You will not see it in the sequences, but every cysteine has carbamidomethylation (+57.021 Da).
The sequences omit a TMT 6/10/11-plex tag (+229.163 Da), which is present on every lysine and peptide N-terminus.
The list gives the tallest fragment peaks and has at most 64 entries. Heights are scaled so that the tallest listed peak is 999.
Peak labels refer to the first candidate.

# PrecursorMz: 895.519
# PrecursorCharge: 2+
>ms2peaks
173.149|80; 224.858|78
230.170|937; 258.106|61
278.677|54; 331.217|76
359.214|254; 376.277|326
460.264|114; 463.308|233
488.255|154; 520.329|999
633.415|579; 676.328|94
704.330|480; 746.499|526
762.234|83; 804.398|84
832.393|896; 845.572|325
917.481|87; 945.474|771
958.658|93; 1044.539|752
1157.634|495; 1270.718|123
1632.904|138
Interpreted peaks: 376.28 y1, 463.31 y2, 520.33 y3, 633.42 y4, 746.50 y5, 845.57 y6, 958.66 y7, 359.21 b1, 488.26 b2, 704.33 b4, 832.39 b5, 945.47 b6, 1044.54 b7, 1157.63 b8, 1270.72 b9, 331.22 a1, 460.26 a2, 804.40 a5, 917.48 a6, 230.17 whole tag
ID: EESEQIVLIGSK (prob. 99%)
Mods: only the fixed ones
Formula: C73[13C]8H138N16[15N]2O26
Theoretical neutral mass: 1789.0239 Da
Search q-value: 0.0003
Source protein: Tyrosine-protein kinase SYK (SYK, P43405)
Location: 176-187
Species: Homo sapiens
Neutral mass: 1789.023 Da
Order taken from the database: S3-E4

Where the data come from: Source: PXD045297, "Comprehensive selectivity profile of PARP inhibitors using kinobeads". This sample is of Homo sapiens origin. Lysate mix (HEK293, K-562, placenta, HepG2) incubated with kinobeads and inhibitor dose series (30 uM start, 5-fold dilution); TMT labelled, no offline fractionation, Orbitrap LC-MS/MS. Sample details: material: lysate mix of HEK293, K-562, HepG2 cells and placenta; method: kinobeads pull-down, TMT labelled. Digest: trypsin.